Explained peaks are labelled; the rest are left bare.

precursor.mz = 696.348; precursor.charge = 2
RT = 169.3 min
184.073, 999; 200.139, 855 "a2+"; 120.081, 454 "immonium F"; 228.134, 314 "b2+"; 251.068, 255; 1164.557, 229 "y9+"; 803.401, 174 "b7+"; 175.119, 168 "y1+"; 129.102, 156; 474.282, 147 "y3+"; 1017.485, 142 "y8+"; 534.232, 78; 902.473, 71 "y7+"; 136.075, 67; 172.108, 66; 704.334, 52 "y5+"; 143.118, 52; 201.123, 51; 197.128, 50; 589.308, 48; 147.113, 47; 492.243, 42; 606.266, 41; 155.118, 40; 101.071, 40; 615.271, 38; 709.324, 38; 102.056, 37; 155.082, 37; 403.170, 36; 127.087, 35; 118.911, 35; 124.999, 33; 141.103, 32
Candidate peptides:
1. [Carbamidomethyl]-GLFDVVDDWLR - 0.65
Neutral mass: 1390.681 Da

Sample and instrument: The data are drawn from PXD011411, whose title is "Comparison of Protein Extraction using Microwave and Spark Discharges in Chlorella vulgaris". Sampled organism(s): Chlorella vulgaris. Experimental condition: material: whole cells; treatment: spark discharge; extract: pellet; time: directly processed. Proteolysis was carried out with trypsin. Acquired on Q Exactive with HCD.